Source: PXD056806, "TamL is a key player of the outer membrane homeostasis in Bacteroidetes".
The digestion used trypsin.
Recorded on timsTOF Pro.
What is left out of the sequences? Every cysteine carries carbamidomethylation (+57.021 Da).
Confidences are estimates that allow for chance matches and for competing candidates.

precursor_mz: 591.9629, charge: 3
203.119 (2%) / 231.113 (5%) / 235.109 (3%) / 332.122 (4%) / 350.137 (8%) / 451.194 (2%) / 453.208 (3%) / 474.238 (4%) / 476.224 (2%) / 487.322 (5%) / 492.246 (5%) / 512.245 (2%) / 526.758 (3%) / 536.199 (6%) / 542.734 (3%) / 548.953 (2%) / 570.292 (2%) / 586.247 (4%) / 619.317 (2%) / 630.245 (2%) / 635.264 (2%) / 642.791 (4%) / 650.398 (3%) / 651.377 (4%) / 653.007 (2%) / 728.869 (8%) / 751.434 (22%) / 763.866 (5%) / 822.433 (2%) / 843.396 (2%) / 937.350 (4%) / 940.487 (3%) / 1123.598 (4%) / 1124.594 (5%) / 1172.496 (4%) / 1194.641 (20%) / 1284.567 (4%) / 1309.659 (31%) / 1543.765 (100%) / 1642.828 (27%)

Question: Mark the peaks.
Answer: 487.32: y4; 751.43: y6 +TY; 1123.60: y9 +DEK; 1194.64: y10 +A; 1309.66: y11 +D; 728.87: y12++ +F; 1543.77: y13 +S; 1642.83: y14 +V; 231.11: b2 +MV; 763.87: y13-NH3++; 203.12: a2; 235.11: internal SF; 332.12: internal SFD-H2O; 350.14: internal SFD; 492.25: internal TYNL; 1124.59: y9 M+1

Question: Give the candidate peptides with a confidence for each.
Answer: MVSFDADEKTYNLIK
Confidence: 99%

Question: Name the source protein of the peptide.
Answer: DNA-directed RNA polymerase subunit beta (rpoB, A5FIJ3), residues 706 to 720.